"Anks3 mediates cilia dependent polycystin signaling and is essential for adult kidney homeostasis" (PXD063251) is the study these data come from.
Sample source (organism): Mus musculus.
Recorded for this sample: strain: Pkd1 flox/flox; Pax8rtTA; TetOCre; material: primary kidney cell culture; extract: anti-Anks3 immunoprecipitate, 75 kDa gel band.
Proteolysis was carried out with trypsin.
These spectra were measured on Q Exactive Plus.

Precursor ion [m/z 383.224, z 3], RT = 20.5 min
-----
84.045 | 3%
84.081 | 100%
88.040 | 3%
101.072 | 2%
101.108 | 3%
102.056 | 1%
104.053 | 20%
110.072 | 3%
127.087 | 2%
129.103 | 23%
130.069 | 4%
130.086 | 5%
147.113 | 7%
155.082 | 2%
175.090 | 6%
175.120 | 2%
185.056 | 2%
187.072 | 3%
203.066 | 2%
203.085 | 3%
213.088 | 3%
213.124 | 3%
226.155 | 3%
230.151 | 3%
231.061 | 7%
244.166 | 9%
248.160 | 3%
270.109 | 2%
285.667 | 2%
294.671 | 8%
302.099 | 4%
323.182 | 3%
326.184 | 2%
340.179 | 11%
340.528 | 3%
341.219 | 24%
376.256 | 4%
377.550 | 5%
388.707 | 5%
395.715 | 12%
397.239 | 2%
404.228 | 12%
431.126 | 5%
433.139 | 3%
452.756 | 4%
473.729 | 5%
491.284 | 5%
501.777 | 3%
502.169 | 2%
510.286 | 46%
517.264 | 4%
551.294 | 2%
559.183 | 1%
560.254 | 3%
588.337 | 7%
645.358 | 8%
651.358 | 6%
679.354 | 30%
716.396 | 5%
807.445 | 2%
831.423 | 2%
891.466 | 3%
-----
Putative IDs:
  KPERPAQPPK [99%]
PTMs: none | Molecular formula: C51H86N16O14 | Share of listed intensity explained: 64%
Interpreted peaks: y1 = 147.113 | y2 = 244.166 | y3 = 341.219 | y7²⁺ = 397.239 | y9²⁺ = 510.286 | y9³⁺ = 340.528 | b2 = 226.155 | b7 = 807.445 | b7²⁺ = 404.228 | b8²⁺ = 452.756 | y1-H2O = 129.103 | y1-NH3 = 130.086 | y9-NH3²⁺ = 501.777 | b7-NH3²⁺ = 395.715 | a1 = 101.108 | prec-NH3³⁺ = 377.550 | internal PERPA = 551.294 | internal PERPAQ = 679.354 | imm. E-H2O = 84.045 | imm. K-NH3 = 84.081 | imm. Q = 101.072 | imm. E = 102.056